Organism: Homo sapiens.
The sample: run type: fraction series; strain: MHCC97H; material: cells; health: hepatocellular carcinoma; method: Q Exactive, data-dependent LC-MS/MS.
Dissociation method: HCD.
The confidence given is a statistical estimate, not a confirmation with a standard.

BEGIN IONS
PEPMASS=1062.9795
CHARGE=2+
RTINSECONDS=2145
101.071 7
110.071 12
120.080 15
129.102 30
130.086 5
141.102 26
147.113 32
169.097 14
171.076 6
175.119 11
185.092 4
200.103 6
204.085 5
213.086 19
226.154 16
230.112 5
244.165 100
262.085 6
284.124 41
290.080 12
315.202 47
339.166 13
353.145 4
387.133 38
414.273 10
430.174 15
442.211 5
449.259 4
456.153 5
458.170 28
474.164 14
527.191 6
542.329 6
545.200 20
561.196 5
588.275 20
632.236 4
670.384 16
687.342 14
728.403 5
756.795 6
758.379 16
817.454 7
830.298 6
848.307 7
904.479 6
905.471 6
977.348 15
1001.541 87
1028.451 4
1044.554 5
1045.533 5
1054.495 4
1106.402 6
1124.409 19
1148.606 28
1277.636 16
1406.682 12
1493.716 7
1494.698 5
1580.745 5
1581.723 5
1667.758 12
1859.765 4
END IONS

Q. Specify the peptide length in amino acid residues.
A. Residues: 20.

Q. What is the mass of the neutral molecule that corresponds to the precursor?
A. From (m/z − 1.00728) × 2 we get 2123.944 Da.

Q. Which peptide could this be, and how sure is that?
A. (carb)-APDMSSSEEFPSFGAQVAPK
Assignment confidence: 0.99
Alternative assignments: nothing close

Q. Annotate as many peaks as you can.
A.
m/z 244.165: y2
m/z 1001.541: y10
m/z 315.202: y3
m/z 147.113: y1
m/z 129.102: y1-H2O
m/z 458.170: b4
m/z 1148.606: y11
m/z 141.102: internal AP-CO
m/z 588.275: internal PSFGAQ
m/z 545.200: b5
m/z 213.086: internal PD
m/z 1124.409: b10
m/z 226.154: y2-H2O
m/z 1277.636: y12
m/z 670.384: y7
m/z 977.348: b9
m/z 120.080: immonium F
m/z 430.174: a4
m/z 169.097: internal AP
m/z 1406.682: y13
m/z 414.273: y4
m/z 101.071: immonium Q
m/z 817.454: y8
m/z 1493.716: y14
m/z 848.307: b8
m/z 542.329: y5
m/z 904.479: y9
m/z 527.191: b5-H2O
m/z 200.103: internal AQ
m/z 830.298: b8-H2O
m/z 1106.402: b10-H2O
m/z 1580.745: y15
m/z 130.086: y1-NH3
m/z 185.092: internal PS
m/z 632.236: b6